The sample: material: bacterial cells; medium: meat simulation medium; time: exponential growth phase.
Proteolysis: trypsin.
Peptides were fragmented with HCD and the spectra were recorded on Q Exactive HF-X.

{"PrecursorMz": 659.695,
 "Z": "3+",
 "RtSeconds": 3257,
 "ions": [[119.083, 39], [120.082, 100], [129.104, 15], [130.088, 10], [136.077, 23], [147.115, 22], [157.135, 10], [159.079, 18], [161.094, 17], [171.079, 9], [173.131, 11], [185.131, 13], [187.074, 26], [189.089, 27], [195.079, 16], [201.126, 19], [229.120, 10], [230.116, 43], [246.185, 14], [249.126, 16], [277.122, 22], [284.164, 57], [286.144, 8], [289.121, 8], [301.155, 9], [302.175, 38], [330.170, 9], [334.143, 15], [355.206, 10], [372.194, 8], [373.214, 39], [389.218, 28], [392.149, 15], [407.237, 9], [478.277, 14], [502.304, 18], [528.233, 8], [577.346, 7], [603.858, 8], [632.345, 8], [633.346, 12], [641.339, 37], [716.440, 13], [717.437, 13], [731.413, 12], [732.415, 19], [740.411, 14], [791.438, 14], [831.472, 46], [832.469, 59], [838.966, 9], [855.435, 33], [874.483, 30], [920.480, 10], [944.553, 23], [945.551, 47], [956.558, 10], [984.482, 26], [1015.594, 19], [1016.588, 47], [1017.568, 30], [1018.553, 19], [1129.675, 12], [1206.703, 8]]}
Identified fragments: y1 = 147.115, y2 = 246.185, y3^2 = 173.131, y8 = 956.558, y10 = 1206.703, y10^2 = 603.858, y15^2 = 838.966, y16^2 = 874.483, b2 = 230.116, b3 = 301.155, b4 = 372.194, y1-18 = 129.104, y1-17 = 130.088, imm Y = 136.077
Best match: TQAANDGIHLTYLAYVVK 90%
Share of listed intensity explained: 16%
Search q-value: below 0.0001
Protein: Dihydrolipoamide acetyltransferase component of pyruvate dehydrogenase complex (C122C_2000, A0A9Q3SX78)
Residues: 250-267
Order not shown by the fragments: T1-Q2, N5-I8, H9-L10, T11-Y15
Apparently also in the isolation window: TSLAIDTILNQK, 2+, precursor 658.88. Ions: b2 = 189.089, b3 = 302.175, b4 = 373.214, y3 = 389.218, y4 = 502.304, y6 = 716.440, y7 = 831.472, y8 = 944.553, y9 = 1015.594